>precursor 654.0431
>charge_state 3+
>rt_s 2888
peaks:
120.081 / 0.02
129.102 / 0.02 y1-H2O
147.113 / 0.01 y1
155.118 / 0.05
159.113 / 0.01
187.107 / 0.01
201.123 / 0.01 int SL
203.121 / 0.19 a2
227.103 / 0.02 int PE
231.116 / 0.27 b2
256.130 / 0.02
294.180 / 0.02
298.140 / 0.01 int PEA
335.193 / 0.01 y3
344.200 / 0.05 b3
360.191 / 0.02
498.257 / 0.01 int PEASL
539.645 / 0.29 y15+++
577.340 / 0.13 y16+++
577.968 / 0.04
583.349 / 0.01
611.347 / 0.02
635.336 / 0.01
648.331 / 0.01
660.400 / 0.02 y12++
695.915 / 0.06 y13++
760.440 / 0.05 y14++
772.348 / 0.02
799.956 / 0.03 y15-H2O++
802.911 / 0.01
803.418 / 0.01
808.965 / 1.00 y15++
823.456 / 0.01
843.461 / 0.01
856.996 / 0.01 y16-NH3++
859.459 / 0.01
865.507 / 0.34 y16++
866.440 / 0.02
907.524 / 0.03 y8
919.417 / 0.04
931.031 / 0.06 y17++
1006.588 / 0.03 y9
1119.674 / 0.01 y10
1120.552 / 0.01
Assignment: VMLPEASLLVTTRLTTSK [very high, 99%]
Modified residues: none; Elemental formula: C86H154N22O27S; Theoretical neutral mass: 1959.1074 Da; Precursor error: +0.0 ppm; Bonds covered: 11 of 17; Observed mass: 1959.107 Da

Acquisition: Recorded for this sample: run type: standard. Note that fragmentation was by HCD. The peptides are synthetic standards.